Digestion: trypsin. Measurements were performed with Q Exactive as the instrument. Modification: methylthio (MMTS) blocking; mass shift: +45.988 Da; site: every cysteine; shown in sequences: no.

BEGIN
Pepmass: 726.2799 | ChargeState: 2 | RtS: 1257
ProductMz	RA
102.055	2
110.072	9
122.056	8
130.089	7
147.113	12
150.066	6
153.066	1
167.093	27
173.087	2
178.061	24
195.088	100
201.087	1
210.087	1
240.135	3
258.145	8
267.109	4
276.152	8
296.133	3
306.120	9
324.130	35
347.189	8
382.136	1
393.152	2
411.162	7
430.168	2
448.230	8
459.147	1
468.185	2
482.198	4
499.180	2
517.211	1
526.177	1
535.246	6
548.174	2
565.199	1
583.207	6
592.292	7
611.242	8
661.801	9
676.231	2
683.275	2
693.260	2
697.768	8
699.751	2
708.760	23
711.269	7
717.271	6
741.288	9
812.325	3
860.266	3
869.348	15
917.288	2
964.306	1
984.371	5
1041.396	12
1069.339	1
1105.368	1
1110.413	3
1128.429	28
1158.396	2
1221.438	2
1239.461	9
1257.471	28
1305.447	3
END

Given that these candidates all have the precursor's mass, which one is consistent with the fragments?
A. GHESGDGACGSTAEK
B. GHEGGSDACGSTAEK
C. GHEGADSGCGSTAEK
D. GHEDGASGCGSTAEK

A, peptide GHESGDGACGSTAEK. The b and y ions that match come to 23 for A, 17 for B, 16 for C and 16 for D.

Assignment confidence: 99%
Fragment assignments:
* 102.06 = E immonium
* 110.07 = H immonium
* 130.09 = y(1)-NH3
* 147.11 = y(1)
* 167.09 = a(2)
* 195.09 = b(2)
* 201.09 = internal-AE
* 258.15 = y(2)-H2O
* 267.11 = internal-HE
* 276.15 = y(2)
* 296.13 = a(3)
* 306.12 = b(3)-H2O
* 324.13 = b(3)
* 347.19 = y(3)
* 393.15 = b(4)-H2O
* 411.16 = b(4)
* 459.15 = b(10)++
* 468.19 = b(5)
* 565.20 = b(6)-H2O
* 583.21 = b(6)
* 592.29 = y(6)
* 683.28 = a(8)
* 693.26 = b(8)-H2O
* 697.77 = y(14)++
* 711.27 = b(8)
* 717.27 = precursor-H2O++
* 741.29 = y(7)
* 812.33 = y(8)
* 860.27 = b(9)
* 869.35 = y(9)
* 917.29 = b(10)
* 984.37 = y(10)
* 1041.40 = y(11)
* 1105.37 = b(12)
* 1110.41 = y(12)-H2O
* 1128.43 = y(12)
* 1158.40 = b(13)-H2O
* 1239.46 = y(13)-H2O
* 1257.47 = y(13)
* 1305.45 = b(14)